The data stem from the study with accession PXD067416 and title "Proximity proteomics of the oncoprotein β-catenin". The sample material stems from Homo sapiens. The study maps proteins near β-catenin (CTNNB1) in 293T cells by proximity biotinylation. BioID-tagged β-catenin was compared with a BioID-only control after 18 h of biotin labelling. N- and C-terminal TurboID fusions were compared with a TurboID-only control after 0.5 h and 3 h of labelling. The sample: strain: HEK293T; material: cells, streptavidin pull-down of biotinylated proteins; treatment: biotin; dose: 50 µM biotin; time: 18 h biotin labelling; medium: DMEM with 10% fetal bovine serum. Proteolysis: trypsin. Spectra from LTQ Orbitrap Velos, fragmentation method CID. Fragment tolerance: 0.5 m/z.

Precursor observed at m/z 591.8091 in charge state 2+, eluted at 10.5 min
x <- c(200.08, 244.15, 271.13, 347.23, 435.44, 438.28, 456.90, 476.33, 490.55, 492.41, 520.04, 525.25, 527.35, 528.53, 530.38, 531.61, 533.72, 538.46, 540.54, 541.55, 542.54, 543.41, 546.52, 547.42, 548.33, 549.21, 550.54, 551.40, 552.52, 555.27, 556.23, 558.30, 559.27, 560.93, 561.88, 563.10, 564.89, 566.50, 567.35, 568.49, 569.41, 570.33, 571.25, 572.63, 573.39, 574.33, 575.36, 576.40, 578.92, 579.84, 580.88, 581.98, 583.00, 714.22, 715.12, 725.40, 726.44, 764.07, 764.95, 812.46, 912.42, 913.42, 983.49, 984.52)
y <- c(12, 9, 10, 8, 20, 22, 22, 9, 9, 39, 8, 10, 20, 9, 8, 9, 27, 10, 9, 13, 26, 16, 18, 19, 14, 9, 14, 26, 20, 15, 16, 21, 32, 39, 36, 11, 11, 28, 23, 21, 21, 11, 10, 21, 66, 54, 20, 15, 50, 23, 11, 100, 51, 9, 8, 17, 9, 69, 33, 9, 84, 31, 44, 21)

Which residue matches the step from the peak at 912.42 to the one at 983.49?
The gap comes to 71.07. The residue that fits is alanine (A), residue mass 71.04.

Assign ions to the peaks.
[(244.15, "y2"), (559.27, "y5"), (912.42, "y8"), (456.90, "y8++"), (983.49, "y9"), (492.41, "y9++"), (200.08, "b2"), (271.13, "b3"), (913.42, "y8 iso1"), (984.52, "y9 iso1")]

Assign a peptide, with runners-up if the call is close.
AKAPQQEEGPK
How sure: 98%

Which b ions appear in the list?
b2 and b3.

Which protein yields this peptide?
General transcription factor IIF subunit 1 (GTF2F1, P35269), residues 289 to 299.

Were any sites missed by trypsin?
Missed cleavage count: 1; located after K2.

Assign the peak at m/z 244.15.
Ion: y2. m/z: 244.15. Corresponds to the last 2 residues (PK), charge 1+.